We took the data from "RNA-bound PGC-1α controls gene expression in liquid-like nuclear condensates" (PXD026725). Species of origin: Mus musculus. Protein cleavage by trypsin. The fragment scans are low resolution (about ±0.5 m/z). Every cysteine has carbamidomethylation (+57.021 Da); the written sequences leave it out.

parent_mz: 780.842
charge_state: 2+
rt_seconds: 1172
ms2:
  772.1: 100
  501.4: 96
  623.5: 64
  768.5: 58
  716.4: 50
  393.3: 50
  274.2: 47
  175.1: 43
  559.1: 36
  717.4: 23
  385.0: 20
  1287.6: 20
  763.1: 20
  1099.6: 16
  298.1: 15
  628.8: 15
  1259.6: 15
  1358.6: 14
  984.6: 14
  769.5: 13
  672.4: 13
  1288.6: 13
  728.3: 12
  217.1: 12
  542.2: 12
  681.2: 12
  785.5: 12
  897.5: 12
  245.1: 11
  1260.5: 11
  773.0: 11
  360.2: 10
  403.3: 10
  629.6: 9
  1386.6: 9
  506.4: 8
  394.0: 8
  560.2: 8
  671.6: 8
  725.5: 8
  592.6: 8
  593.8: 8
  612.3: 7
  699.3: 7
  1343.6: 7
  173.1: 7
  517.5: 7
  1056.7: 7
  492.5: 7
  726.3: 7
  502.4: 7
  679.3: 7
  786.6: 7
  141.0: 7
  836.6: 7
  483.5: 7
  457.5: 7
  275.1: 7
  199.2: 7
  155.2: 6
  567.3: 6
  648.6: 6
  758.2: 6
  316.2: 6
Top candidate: EADEDSEPEREVR
Confidence in the match: very strong, 99%
Other contenders: none in contention
Modifications: none; Monoisotopic mass: 1559.6700 Da; Explained intensity: 70%; Protein's organism: Mus musculus
Ion assignments:
173.1 a2
175.1 y1
274.2 y2
298.1 b3-H2O
316.2 b3
393.3 y6^2
403.3 y3
492.5 y8-H2O^2
501.4 y8^2
542.2 b5-H2O
559.1 y9^2 or y4
623.5 y10^2
681.2 y11^2
716.4 y12^2
758.2 b7-H2O
768.5 y6-NH3
769.5 y6-NH3+i
772.1 precursor-H2O^2
785.5 y6
786.6 y6+i
897.5 y7-NH3
984.6 y8-NH3 or b9-H2O
1099.6 y9-NH3
1259.6 a11
1287.6 b11
1288.6 b11+i
1343.6 y11-NH3
1358.6 a12
1386.6 b12